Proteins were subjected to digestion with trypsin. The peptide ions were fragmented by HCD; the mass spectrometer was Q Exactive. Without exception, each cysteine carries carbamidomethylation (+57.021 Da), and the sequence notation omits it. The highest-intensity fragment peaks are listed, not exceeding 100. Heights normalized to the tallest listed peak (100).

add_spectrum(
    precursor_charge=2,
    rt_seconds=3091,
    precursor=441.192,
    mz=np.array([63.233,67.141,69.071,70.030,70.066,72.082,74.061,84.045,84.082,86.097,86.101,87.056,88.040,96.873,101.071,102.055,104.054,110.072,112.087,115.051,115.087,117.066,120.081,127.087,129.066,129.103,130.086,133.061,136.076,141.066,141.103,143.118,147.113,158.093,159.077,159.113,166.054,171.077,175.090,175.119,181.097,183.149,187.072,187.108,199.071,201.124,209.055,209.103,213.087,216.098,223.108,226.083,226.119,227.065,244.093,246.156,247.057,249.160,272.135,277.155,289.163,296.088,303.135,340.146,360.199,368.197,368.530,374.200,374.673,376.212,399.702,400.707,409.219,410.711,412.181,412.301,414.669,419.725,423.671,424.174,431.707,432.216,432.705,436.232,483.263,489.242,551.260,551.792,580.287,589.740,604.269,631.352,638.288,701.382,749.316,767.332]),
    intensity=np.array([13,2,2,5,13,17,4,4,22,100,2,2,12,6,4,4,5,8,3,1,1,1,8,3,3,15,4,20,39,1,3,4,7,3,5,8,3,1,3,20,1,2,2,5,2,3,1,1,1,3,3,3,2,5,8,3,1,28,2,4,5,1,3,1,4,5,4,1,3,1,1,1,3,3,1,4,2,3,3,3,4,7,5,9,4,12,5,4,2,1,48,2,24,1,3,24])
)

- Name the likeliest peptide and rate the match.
  DQSDFNR (0.95)

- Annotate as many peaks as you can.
  84.045 (imm. Q-NH3); 87.056 (imm. N); 88.040 (a1); 101.071 (imm. Q); 112.087 (imm. R-NH3); 120.081 (imm. F); 158.093 (y1-NH3); 175.119 (y1); 216.098 (a2); 226.083 (b2-H2O); 227.065 (b2-NH3); 244.093 (b2); 272.135 (y2-NH3); 289.163 (y2); 303.135 (a3); 374.673 (y6-H2O++); 436.232 (y3); 551.260 (y4); 638.288 (y5)

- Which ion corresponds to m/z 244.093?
  The ion observed at m/z 244.093 is b2. It represents the first 2 residues (DQ), charge 1+.